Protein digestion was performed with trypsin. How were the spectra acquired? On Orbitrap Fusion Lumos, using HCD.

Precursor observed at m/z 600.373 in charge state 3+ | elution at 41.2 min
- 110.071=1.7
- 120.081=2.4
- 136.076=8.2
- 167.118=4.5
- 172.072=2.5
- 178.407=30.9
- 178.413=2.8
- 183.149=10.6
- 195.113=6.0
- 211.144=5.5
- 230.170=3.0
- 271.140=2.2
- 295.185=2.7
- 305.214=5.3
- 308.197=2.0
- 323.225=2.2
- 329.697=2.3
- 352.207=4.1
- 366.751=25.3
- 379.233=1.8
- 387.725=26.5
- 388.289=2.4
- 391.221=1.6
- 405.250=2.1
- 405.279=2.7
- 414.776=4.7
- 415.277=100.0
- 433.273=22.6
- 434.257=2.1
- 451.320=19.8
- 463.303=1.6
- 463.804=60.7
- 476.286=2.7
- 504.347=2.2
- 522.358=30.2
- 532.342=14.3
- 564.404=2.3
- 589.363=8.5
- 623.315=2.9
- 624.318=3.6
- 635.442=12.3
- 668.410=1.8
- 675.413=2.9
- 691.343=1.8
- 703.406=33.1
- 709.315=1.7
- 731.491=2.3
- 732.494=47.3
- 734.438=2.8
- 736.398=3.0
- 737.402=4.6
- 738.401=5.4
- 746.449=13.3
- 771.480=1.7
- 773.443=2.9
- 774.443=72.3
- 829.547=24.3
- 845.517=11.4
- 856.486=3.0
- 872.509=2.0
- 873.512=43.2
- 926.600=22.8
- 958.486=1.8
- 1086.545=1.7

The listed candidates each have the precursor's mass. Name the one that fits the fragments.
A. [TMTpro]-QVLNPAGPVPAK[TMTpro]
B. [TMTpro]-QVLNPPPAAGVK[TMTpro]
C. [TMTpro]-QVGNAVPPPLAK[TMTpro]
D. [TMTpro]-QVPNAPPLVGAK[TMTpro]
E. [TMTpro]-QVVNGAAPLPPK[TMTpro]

Option C. Totals of matched b and y ions: 4 for A, 3 for B, 15 for C, 4 for D and 6 for E.

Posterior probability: 99%
Ion assignments: [(415.277, "y5^2"), (774.443, "b5"), (463.804, "y6^2"), (732.494, "y4"), (873.512, "b6"), (703.406, "b4"), (522.358, "y2"), (366.751, "y4^2"), (829.547, "y5"), (926.600, "y6"), (433.273, "b1"), (451.320, "y1"), (532.342, "b2"), (746.449, "a5"), (635.442, "y3"), (845.517, "a6"), (183.149, "internal PL-CO"), (589.363, "b3"), (195.113, "internal PP"), (211.144, "internal PL"), (305.214, "intact tag"), (167.118, "internal PP-CO"), (856.486, "b6-NH3"), (675.413, "y11-NH3^2"), (405.279, "a1"), (476.286, "internal PPPLA"), (172.072, "internal GN"), (271.140, "internal VGN"), (504.347, "a2"), (405.250, "internal PPPL"), (308.197, "internal PPL"), (379.233, "internal PPLA")]